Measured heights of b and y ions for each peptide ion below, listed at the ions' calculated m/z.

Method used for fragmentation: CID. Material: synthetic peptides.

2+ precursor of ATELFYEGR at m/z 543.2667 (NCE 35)
picco 173.092: 60 b2+
picco 175.119: 20 y1+
picco 232.140: 130 y2+
picco 302.135: 170 b3+
picco 336.161: 30 y5++
picco 361.183: 220 y3+
picco 415.219: 320 b4+
picco 457.224: 180 y7++
picco 507.748: 70 y8++
picco 524.246: 830 y4+
picco 562.287: 290 b5+
picco 671.315: 1000 y5+
picco 725.350: 100 b6+
picco 784.399: 400 y6+
picco 854.393: 90 b7+
picco 911.415: 20 b8+
picco 913.441: 280 y7+

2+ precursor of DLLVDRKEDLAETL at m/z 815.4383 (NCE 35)
picco 229.118: 20 b2+
picco 233.150: 10 y2+
picco 342.202: 290 b3+
picco 362.192: 30 y3+
picco 433.229: 20 y4+
picco 441.271: 110 b4+
picco 485.272: 40 b8++
picco 537.793: 90 y9++
picco 542.785: 110 b9++
picco 546.313: 100 y5+
picco 556.298: 80 b5+
picco 595.307: 40 y10++
picco 599.327: 90 b10++
picco 634.846: 140 b11++
picco 644.841: 100 y11++
picco 661.340: 40 y6+
picco 699.367: 810 b12++
picco 701.383: 200 y12++
picco 712.399: 140 b6+
picco 749.891: 660 b13++
picco 757.925: 1000 y13++
picco 790.383: 30 y7+
picco 840.494: 200 b7+
picco 918.478: 50 y8+
picco 969.536: 310 b8+
picco 1074.579: 430 y9+
picco 1084.563: 700 b9+
picco 1189.606: 170 y10+
picco 1197.647: 360 b10+
picco 1268.684: 350 b11+
picco 1288.674: 90 y11+
picco 1397.727: 110 b12+
picco 1401.758: 20 y12+

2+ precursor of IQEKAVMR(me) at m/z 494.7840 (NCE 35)
picco 189.135: 80 y1+
picco 242.150: 240 b2+
picco 320.175: 80 y2+
picco 371.193: 150 b3+
picco 374.213: 60 y6++
picco 419.243: 160 y3+
picco 438.242: 210 y7++
picco 490.281: 240 y4+
picco 570.325: 60 b5+
picco 618.376: 350 y5+
picco 669.393: 40 b6+
picco 747.418: 1000 y6+
picco 800.433: 80 b7+
picco 875.477: 20 y7+

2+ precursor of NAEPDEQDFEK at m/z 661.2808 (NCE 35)
picco 315.130: 200 b3+
picco 423.224: 20 y3+
picco 504.219: 70 y8++
picco 538.251: 30 y4+
picco 568.741: 90 y9++
picco 604.259: 30 y10++
picco 795.352: 20 y6+
picco 1007.432: 1000 y8+
picco 1136.474: 100 y9+
picco 1175.449: 10 b10+

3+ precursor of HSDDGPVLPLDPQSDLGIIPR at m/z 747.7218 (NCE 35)
picco 272.172: 160 y2+
picco 305.117: 10 b6++
picco 385.256: 320 y3+
picco 411.193: 30 b8++
picco 459.719: 20 b9++
picco 498.340: 40 y4+
picco 499.785: 20 y9++
picco 512.174: 30 b5+
picco 516.261: 40 b10++
picco 548.311: 240 y10++
picco 555.361: 130 y5+
picco 573.775: 30 b11++
picco 605.825: 70 y11++
picco 609.226: 20 b6+
picco 622.301: 20 b12++
picco 662.367: 40 y12++
picco 668.445: 60 y6+
picco 686.331: 40 b13++
picco 708.295: 130 b7+
picco 710.893: 670 y13++
picco 729.847: 350 b14++
picco 767.435: 140 y14++
picco 783.472: 30 y7+
picco 787.360: 10 b15++
picco 816.970: 10 y15++
picco 821.379: 650 b8+
picco 843.902: 170 b16++
picco 865.496: 20 y16++
picco 870.504: 50 y8+
picco 872.413: 110 b17++
picco 918.432: 20 b9+
picco 928.955: 1000 b18++
picco 985.497: 710 b19++
picco 998.563: 30 y9+
picco 1009.034: 10 y19++
picco 1031.516: 40 b10+
picco 1034.023: 30 b20++
picco 1095.616: 120 y10+
picco 1146.543: 110 b11+
picco 1210.643: 30 y11+
picco 1420.779: 40 y13+